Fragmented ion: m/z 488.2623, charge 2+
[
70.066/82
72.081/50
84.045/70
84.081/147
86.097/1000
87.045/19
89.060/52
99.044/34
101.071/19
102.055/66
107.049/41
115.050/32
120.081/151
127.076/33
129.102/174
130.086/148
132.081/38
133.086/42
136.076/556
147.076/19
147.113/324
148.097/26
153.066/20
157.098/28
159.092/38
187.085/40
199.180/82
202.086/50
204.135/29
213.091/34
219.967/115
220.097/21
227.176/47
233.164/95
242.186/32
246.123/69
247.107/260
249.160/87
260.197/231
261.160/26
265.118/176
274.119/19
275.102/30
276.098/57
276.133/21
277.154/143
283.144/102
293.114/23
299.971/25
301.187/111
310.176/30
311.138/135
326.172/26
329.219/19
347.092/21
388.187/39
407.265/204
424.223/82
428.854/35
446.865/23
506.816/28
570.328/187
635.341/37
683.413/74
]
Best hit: EYLYFLK
P(correct): 98%
PTMs: none
Molecular formula: C50H70N8O12
Calculated monoisotopic mass: 974.5113 Da
Intensity explained: 69%
Cleavages seen: 5 of 6
Observed mass: 974.510 Da
Order not fixed by the main ion series: E1-Y2
Peaks accounted for: 84.045: imm E-H2O | 84.081: imm K-NH3 | 86.097: imm L/I | 102.055: a1+ | 120.081: imm F | 129.102: y1-H2O+ | 130.086: y1-NH3+ | 136.076: imm Y | 147.113: y1+ | 233.164: FL-CO internal | 242.186: y2-H2O+ | 260.197: y2+ | 261.160: FL internal | 265.118: a2+ | 275.102: b2-H2O+ | 277.154: y4-NH3++ | 283.144: YF-CO internal | 293.114: b2+ | 311.138: YF internal | 388.187: b3-H2O+ | 407.265: y3+ | 424.223: LYF internal | 570.328: y4+ | 683.413: y5+

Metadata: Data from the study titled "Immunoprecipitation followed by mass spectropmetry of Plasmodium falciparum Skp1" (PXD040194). Origin (species): Plasmodium falciparum 3D7. Proteins were cut into peptides with trypsin. Fragmentation: HCD; instrument: Q Exactive HF.